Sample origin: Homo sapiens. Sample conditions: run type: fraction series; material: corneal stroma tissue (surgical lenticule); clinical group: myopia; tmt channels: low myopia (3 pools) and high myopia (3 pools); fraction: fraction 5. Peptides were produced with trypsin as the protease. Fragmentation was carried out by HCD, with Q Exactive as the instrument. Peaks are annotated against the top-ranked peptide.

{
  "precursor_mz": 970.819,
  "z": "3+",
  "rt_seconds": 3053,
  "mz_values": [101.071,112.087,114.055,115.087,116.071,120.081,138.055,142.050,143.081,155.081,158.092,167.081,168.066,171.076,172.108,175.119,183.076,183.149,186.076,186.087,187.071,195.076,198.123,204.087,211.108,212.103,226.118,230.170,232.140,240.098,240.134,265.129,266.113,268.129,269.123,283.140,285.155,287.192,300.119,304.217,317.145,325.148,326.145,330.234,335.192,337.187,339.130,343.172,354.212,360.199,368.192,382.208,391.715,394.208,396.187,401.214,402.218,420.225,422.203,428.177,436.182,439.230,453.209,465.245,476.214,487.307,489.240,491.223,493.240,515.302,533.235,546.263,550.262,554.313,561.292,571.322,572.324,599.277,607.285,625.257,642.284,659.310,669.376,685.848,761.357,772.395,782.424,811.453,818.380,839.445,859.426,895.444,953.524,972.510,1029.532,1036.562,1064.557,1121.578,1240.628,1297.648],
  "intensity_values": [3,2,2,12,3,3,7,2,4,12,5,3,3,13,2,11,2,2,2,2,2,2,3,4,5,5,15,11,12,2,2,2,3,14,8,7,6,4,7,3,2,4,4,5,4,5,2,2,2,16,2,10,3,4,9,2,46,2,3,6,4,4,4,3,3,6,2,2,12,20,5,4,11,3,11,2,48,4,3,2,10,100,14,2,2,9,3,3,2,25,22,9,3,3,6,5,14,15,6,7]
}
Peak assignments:
ion	m/z
y1 +R	175.119
y2 +G	232.140
y3 +Q	360.199
y4 +E	489.240
y5 +G	546.263
y6 +P(ox)	659.310
y7 +I	772.395
y8 +S	859.426
y9 +L	972.510
y10 +G	1029.532
y12 +PN	1240.628
y13 +G	1297.648
y18^2+	895.444
b1 +(tmt)-G	287.192
b2 +D	402.218
b3 +I	515.302
b4 +G	572.324
b5 +P	669.376
b6 +P(ox)	782.424
b7 +G	839.445
b9 +PQ	1064.557
b10 +G	1121.578
y1-NH3	158.092
y3-NH3	343.172
y6-NH3	642.284
b4-H2O	554.313
a3	487.307
a7	811.453
a9	1036.562
int(P(ox)G-CO)	143.081
int(GP)	155.081
int(P(ox)G)	171.076
int(QG)	186.087
int(GE)	187.071
int(PQ-CO)	198.123
int(PP(ox))	211.108
int(PN)	212.103
int(PQ)	226.118
int(GPP(ox))	268.129
int(GPN)	269.123
int(GPQ)	283.140
int(NGL)	285.155
int(P(ox)GE)	300.119
int(GPP(ox)G)	325.148
int(GPNG)	326.145
int(PNGL)	382.208
int(P(ox)GPQ)	396.187
int(P(ox)GEQ)	428.177
int(P(ox)GPQG)	453.209
int(PP(ox)GPQ)	493.240
int(PP(ox)GPQG)	550.262
immonium Q	101.071
immonium R-NH3	112.087
whole tag	230.170
Peptide: (tmt)-GDIGPP(ox)GPQGPP(ox)GPQGPNGLSIP(ox)GEQGR
Probability correct: 65%
Runners-up: nothing close
Precursor neutral mass: 2909.435 Da